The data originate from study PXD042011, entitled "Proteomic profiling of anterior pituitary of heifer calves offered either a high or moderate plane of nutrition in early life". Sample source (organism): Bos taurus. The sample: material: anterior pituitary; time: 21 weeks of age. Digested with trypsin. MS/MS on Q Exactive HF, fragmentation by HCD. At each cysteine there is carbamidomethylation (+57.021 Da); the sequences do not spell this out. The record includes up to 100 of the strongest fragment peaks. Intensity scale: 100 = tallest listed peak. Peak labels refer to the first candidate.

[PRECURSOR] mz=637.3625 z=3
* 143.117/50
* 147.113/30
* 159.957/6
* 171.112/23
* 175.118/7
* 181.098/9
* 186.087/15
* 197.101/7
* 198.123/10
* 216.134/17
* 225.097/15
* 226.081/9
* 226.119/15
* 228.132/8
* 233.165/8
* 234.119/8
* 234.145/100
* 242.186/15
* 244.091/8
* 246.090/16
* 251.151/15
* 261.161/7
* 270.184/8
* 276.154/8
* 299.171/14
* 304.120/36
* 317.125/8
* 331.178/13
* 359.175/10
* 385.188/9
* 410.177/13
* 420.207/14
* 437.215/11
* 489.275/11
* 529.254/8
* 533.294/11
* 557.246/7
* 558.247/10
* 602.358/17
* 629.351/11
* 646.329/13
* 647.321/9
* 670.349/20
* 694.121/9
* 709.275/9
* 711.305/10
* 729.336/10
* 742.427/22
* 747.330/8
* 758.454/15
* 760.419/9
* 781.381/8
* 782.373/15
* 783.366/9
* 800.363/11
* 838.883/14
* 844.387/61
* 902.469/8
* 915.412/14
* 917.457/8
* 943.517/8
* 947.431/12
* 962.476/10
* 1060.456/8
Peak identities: 175.118 [y1 +R] | 489.275 [y5] | 602.358 [y6 +L] | 758.454 [y8 +GV] | 943.517 [y10 +GQ] | 251.151 [b2 +IH] | 629.351 [b5 +QHI] | 742.427 [b6 +L]
Proposed sequence: IHQHILPQGQGVLSGIGR (prob. 90%)
Modifications: none
Matched intensity: 11%
Bond coverage: 8 of 17
From protein: Nuclear pore complex protein Nup133 (NUP133, F1MM55)
Species: Bos taurus
Residues whose order the peaks leave open: I1-H2, Q3-I5, P7-Q8, G9-Q10, G11-V12, S14-G17
Probably mixed in: ANSHFATAFYQHLADSK, charge 3, m/z 636.64; its peaks: 147.113 [y1] | 186.087 [b2] | 234.145 [y2] | 410.177 [b4] | 420.207 [y4] | 533.294 [y5] | 557.246 [b5] | 670.349 [y6] | 800.363 [b8] | 947.431 [b9]